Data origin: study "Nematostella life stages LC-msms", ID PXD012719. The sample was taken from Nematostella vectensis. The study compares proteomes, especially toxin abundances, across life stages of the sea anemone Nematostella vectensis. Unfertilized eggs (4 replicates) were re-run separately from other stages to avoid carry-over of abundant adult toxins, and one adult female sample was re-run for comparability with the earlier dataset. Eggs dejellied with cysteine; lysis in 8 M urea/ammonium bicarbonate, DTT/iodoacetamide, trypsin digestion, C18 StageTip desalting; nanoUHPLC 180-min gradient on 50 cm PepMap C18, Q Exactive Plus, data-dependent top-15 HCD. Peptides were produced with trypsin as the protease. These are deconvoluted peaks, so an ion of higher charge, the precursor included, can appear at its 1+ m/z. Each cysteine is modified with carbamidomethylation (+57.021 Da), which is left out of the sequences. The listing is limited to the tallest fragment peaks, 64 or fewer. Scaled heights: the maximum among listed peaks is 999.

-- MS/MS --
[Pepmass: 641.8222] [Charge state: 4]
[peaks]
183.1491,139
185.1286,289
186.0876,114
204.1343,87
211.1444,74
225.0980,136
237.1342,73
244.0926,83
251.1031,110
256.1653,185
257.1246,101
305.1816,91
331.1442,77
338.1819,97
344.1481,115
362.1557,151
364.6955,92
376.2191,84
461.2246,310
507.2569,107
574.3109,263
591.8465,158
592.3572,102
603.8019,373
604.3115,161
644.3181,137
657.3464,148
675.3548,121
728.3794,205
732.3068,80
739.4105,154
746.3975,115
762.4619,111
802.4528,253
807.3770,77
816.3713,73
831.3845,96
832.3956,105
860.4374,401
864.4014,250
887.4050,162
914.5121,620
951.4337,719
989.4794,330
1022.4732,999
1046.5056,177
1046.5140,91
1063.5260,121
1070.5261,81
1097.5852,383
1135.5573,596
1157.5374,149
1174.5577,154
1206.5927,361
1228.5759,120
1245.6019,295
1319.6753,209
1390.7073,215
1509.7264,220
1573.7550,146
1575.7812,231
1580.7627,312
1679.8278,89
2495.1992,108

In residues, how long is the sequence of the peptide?
25 amino acid residues.

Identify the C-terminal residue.
Lysine (K).

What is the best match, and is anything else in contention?
SHHVITANEGQAIALASGYHMATGK
Reliability: 98%
Not ruled out: none close

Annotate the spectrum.
int AI	185.1286
int AN	186.0876
y2	204.1343
b2	225.0980
int HV	237.1342
int NE	244.0926
int AIA	256.1653
int GQA	257.1246
y3	305.1816
b6++	338.1819
b3-H2O	344.1481
b3	362.1557
b7-H2O++	364.6955
y4	376.2191
b4	461.2246
y5	507.2569
b5	574.3109
y12++	603.8019
y6	644.3181
b6-H2O	657.3464
b6	675.3548
b7-H2O	728.3794
b7	746.3975
y7	807.3770
b8	860.4374
y8	864.4014
y9	951.4337
b9	989.4794
y10	1022.4732
b10	1046.5056
y11	1135.5573
b11-NH3	1157.5374
b11	1174.5577
y12	1206.5927
b12-NH3	1228.5759
b12	1245.6019
y13	1319.6753
y14	1390.7073
y16	1575.7812

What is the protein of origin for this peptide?
2-hydroxyacyl-CoA lyase 2 (NEMVEDRAFT_v1g168076, A7S9N4), residues 113 to 137.